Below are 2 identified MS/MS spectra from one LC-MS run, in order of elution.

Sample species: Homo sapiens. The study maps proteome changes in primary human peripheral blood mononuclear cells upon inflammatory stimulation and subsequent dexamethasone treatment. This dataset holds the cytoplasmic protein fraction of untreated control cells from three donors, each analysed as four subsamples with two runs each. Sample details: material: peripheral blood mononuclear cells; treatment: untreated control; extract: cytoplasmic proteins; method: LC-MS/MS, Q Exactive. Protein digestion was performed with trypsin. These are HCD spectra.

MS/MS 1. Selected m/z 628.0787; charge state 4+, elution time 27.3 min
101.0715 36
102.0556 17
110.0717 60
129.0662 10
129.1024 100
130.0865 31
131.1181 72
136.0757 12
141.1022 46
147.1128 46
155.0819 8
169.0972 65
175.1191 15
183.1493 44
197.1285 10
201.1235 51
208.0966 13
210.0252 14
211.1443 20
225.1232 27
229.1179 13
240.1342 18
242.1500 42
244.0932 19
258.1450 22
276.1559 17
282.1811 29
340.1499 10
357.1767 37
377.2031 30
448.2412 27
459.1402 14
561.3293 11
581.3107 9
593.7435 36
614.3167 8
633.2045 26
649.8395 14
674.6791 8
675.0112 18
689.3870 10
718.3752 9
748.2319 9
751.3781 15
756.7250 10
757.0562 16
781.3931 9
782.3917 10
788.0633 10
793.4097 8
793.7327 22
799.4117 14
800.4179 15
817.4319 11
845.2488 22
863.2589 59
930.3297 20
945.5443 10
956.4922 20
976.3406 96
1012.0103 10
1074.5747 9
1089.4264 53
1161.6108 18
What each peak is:
y(1) +K: 147.1128
y(2) +E: 276.1559
y(3) +T: 377.2031
y(4) +A: 448.2412
y(5) +I: 561.3293
y(6) +Q: 689.3870
y(8) +KQ: 945.5443
y(9) +E: 1074.5747
y(10) +S: 1161.6108
y(10)^2+: 581.3107
y(11)^2+ +H: 649.8395
y(14)^2+ +DAL: 799.4117
y(17)^2+ +GEK: 956.4922
y(20)^3+ +DLQ: 756.7250
b(2) +LQ: 242.1500
b(3) +D: 357.1767
y(1)-18: 129.1024
y(1)-17: 130.0865
y(2)-18: 258.1450
y(7)-17: 800.4179
y(18)-17^2+: 1012.0103
b(2)-17: 225.1232
b(3)-17: 340.1499
immonium Q: 101.0715
immonium E: 102.0556
immonium H: 110.0717
y(20)^3+ isotope: 757.0562
Top hit: LQDLQGEKDALHSEKQQIATEK, 0.99
Precursor neutral mass: 2508.286 Da

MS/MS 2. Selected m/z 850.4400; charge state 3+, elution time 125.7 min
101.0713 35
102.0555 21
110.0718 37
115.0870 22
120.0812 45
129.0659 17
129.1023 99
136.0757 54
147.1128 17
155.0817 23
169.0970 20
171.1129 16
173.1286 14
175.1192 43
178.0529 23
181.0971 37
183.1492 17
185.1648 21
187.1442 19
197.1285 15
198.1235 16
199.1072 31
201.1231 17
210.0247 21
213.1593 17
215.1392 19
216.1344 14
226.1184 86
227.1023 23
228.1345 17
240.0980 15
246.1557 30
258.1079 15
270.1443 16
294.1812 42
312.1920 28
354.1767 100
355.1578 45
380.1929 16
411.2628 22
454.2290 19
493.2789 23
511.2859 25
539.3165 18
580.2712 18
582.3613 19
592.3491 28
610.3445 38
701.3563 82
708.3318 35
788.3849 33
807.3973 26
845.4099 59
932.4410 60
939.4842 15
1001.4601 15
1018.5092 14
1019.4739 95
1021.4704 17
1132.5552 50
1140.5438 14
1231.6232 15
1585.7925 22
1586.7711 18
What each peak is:
y(1) +R: 175.1192
y(2) +A: 246.1557
y(7): 701.3563
y(8) +S: 788.3849
y(9) +G: 845.4099
y(10) +S: 932.4410
y(11) +S: 1019.4739
y(12) +L: 1132.5552
y(13) +V: 1231.6232
y(16) +PEQ: 1585.7925
b(2) +GA: 129.0659
b(6): 511.2859
y(11)-18: 1001.4601
b(5)-18: 380.1929
b(6)-18: 493.2789
b(7)-18: 592.3491
a(2): 101.0713
internal APT: 270.1443
internal PTL-18: 294.1812
internal PTL: 312.1920
internal PQQ: 354.1767
internal QPE: 355.1578
internal PTLV: 411.2628
internal PEQV: 454.2290
internal PQQPE: 580.2712
internal PQQPEQ: 708.3318
immonium E: 102.0555
Top hit: GAAPTLVPQQPEQVLSSGSPAASEAR as its M+1 isotope, 0.90
Precursor neutral mass: 2548.298 Da (M+1 peak)